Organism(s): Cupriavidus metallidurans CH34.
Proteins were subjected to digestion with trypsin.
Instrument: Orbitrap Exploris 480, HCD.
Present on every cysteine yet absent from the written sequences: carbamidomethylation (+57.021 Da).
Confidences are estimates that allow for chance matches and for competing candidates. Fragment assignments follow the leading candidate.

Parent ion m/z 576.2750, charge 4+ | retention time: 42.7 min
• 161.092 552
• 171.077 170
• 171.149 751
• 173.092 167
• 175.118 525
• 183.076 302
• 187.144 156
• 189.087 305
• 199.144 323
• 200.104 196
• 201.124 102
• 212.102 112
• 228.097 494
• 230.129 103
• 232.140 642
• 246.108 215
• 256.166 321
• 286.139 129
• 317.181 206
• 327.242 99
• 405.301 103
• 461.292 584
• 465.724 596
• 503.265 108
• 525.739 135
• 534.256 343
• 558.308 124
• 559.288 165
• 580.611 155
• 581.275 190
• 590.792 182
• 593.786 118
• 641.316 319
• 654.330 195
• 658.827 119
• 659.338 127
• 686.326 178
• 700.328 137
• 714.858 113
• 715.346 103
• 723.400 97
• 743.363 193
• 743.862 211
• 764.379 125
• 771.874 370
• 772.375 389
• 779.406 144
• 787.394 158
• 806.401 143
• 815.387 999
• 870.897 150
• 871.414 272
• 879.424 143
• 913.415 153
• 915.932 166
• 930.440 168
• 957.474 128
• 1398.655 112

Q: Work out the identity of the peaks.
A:
- 175.118: y1 +R
- 232.140: y2 +G
- 503.265: y4 +RN[Deamidated]
- 930.440: y8
- 465.724: y8^2+
- 534.256: y9^2+ +H
- 590.792: y10^2+ +I
- 641.316: y11^2+ +T
- 714.858: y12^2+ +F
- 743.363: y13^2+ +G
- 771.874: y14^2+ +G
- 815.387: y15^2+ +S
- 879.424: y16^2+ +Q
- 686.326: y19^3+ +VEA
- 189.087: b2 +TS
- 246.108: b3 +G
- 913.415: y8-17
- 525.739: y9-17^2+
- 870.897: y16-17^2+
- 171.077: b2-18
- 228.097: b3-18
- 161.092: a2
- 200.104: internal AQ
- 212.102: internal PN
- 286.139: internal GVE
- 743.862: y13^2+ isotope
- 772.375: y14^2+ isotope

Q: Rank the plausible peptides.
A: {"TSGVEAQSGGFTIHPNTDRN[Deamidated]GR": "98%"}

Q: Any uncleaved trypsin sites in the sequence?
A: Number missed: 1, directly after R19.

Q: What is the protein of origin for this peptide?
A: Periplasmic or secreted protein (Rmet_2793, Q1LJL0), residues 78 to 99.

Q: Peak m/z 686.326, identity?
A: At m/z 686.326: y19^3+, corresponding to the last 19 residues (VEAQSGGFTIHPNTDRNGR), charge 3+.